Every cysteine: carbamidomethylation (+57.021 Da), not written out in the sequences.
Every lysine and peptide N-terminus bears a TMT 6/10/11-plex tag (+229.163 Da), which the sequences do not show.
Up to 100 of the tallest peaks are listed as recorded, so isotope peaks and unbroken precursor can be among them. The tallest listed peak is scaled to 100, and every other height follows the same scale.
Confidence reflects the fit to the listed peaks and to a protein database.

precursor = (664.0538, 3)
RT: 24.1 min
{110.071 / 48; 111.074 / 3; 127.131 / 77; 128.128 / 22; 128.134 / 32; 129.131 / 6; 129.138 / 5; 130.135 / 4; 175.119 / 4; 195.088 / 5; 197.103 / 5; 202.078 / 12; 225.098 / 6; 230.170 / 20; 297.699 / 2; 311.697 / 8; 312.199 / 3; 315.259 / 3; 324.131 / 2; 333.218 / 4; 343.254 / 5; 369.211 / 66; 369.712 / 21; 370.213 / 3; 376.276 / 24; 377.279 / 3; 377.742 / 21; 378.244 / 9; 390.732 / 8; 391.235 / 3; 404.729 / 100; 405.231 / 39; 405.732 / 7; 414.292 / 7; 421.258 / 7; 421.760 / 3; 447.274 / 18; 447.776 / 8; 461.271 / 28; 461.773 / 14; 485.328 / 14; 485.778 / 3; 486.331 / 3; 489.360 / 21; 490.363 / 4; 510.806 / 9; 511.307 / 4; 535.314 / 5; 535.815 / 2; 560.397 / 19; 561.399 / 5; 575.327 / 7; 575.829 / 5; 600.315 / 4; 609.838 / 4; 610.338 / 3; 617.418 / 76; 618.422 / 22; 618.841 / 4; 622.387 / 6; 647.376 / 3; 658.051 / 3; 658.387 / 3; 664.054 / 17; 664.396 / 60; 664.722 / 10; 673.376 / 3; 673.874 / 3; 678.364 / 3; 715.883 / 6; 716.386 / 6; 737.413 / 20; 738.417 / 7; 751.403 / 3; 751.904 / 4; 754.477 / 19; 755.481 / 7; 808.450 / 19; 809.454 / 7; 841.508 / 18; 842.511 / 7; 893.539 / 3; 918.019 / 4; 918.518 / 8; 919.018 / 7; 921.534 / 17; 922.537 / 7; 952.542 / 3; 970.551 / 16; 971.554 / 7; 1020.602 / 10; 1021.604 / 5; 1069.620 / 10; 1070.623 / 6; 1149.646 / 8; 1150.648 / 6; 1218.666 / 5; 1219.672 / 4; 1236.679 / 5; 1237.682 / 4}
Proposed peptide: LAAHDAIVESHGALK
Reliability: high
Not ruled out: none in contention
Modifications: only the fixed ones | Matched intensity: 87% | Bond coverage: 14 of 14 | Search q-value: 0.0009 | Order not fixed by the main ion series: none
Assignments:
  110.071 immonium H
  111.074 immonium H+i
  127.131 reporter
  128.128 reporter
  128.134 reporter
  129.131 reporter
  129.138 reporter
  130.135 reporter
  195.088 internal HG
  197.103 internal SH-CO
  225.098 internal SH
  230.170 whole tag
  311.697 b4²⁺
  312.199 b4²⁺+i
  315.259 a1
  324.131 internal AHD
  343.254 b1
  369.211 b5²⁺
  369.712 b5²⁺+i
  370.213 b5²⁺+2i
  376.276 y1
  377.279 y1+i
  377.742 y5²⁺
  378.244 y5²⁺+i
  404.729 b6²⁺
  405.231 b6²⁺+i
  405.732 b6²⁺+2i
  414.292 b2
  421.258 y6²⁺
  421.760 y6²⁺+i
  461.271 b7²⁺
  461.773 b7²⁺+i
  485.328 b3
  485.778 y7²⁺
  486.331 b3+i
  489.360 y2
  490.363 y2+i
  510.806 b8²⁺
  511.307 b8²⁺+i
  535.314 y8²⁺
  535.815 y8²⁺+i
  560.397 y3
  561.399 y3+i
  575.327 b9²⁺
  575.829 b9²⁺+i
  609.838 b10-H2O²⁺
  610.338 b10-H2O²⁺+i
  617.418 y4
  618.422 y4+i
  618.841 b10²⁺
  622.387 b4
  658.051 parent-H2O³⁺
  658.387 parent-H2O³⁺+i
  664.054 parent³⁺
  678.364 b11-H2O²⁺
  715.883 b12²⁺
  716.386 b12²⁺+i
  737.413 b5
  738.417 b5+i
  751.403 b13²⁺
  751.904 b13²⁺+i
  754.477 y5
  755.481 y5+i
  808.450 b6
  809.454 b6+i
  841.508 y6
  842.511 y6+i
  893.539 a7
  921.534 b7
  922.537 b7+i
  952.542 y7-H2O
  970.551 y7
  971.554 y7+i
  1020.602 b8
  1021.604 b8+i
  1069.620 y8
  1070.623 y8+i
  1149.646 b9
  1150.648 b9+i
  1218.666 b10-H2O
  1219.672 b10-H2O+i
  1236.679 b10
  1237.682 b10+i

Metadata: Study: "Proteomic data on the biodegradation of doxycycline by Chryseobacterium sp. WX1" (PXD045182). The sample under study is from Chryseobacterium sp. P567. Recorded for this sample: strain: WX1; material: cells; time: 24 h; medium: doxycycline degradation medium. The peptides come from proteins digested with trypsin. Run on Orbitrap Exploris 480, fragmented with HCD.